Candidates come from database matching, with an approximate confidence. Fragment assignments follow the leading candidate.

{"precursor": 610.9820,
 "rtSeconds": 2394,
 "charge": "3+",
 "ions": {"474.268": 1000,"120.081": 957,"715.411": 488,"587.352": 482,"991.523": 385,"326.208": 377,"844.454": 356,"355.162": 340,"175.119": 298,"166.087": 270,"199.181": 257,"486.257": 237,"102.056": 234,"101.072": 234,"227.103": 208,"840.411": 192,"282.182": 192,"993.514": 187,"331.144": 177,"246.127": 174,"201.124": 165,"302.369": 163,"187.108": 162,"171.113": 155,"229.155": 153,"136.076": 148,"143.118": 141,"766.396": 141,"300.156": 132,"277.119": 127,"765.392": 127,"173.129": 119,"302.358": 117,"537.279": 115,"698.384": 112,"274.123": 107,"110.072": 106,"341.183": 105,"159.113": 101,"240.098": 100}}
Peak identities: y1+ at 175.119; y4+ at 474.268; y5+ at 587.352; y6+ at 715.411; y7+ at 844.454; y8+ at 991.523; b2+ at 187.108; b5+ at 486.257; b8+ at 840.411; y6-NH3+ at 698.384; b3-H2O+ at 282.182; a2+ at 159.113; int(IG-CO) at 143.118; int(IG) at 171.113; int(SL-CO) at 173.129; int(SL) at 201.124; int(PE) at 227.103; int(FE) at 277.119; int(LAD) at 300.156; int(PEQ) at 355.162; Q immonium at 101.072; E immonium at 102.056; F immonium at 120.081
Ranking:
  VSLADPEQFEQIGLER - confident
Formula: C80H127N21O28; Share of listed intensity explained: 71%; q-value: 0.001

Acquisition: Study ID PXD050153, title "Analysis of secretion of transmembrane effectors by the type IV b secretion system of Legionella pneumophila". The sample material stems from Legionella pneumophila. The proteins had been digested by trypsin. Fragmentation by HCD; spectra measured on Q Exactive.